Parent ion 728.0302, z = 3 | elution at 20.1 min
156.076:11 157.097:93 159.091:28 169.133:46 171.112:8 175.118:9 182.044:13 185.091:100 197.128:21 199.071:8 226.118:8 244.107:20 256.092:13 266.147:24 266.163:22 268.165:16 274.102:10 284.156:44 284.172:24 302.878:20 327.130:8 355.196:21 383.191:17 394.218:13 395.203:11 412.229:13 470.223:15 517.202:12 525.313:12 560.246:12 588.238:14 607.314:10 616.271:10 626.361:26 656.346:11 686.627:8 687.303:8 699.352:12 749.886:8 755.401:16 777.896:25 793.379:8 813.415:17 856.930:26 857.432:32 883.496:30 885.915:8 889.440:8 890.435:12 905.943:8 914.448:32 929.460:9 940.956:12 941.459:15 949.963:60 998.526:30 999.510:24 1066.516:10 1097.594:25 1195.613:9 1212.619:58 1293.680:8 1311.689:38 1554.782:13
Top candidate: SPVADSAGWVDVDKETLQHK - 0.99
Chemical formula: C95H148N26O33 | Theoretical neutral mass: 2181.0702 Da | Backbone bonds with an ion: 16 of 19 | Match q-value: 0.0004 | Source protein: Sulfide:quinone oxidoreductase, mitochondrial (Sqor, Q9R112) | Location: 307-326 | Taxon: Mus musculus | Observed mass: 2181.069 Da | Order taken from the database: S1-P2, G8-W9, H19-K20
Peak annotations: y2 = 284.17 | y3 = 412.23 | y4 = 525.31 | y5 = 626.36 | y6 = 755.40 | y7 = 883.50 | y8 = 998.53 | y9 = 1097.59 | y10 = 1212.62 | y11 = 1311.69 | y11^2 = 656.35 | y13 = 1554.78 | y13^2 = 777.90 | y14^2 = 813.42 | y15^2 = 856.93 | y16^2 = 914.45 | b2 = 185.09 | b3 = 284.16 | b4 = 355.20 | b5 = 470.22 | b18^2 = 949.96 | y3-H2O = 394.22 | y3-NH3 = 395.20 | y11-H2O = 1293.68 | b3-H2O = 266.15 | b18-H2O^2 = 940.96 | a2 = 157.10 | int. PV-CO = 169.13 | int. VA = 171.11 | int. PV = 197.13 | int. GW = 244.11 | int. ADS-H2O = 256.09 | int. PVA = 268.17 | int. ADS = 274.10 | int. PVAD = 383.19 | immonium W = 159.09 | y15^2 isotope = 857.43 | b18-H2O^2 isotope = 941.46

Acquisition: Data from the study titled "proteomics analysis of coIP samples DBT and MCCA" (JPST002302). Taxon: Mus musculus. Experimental condition: genotype: wild type; treatment: anti-MCCA antibody pull-down. Proteolysis was carried out with trypsin. The instrument was Q Exactive, and the fragmentation method was HCD.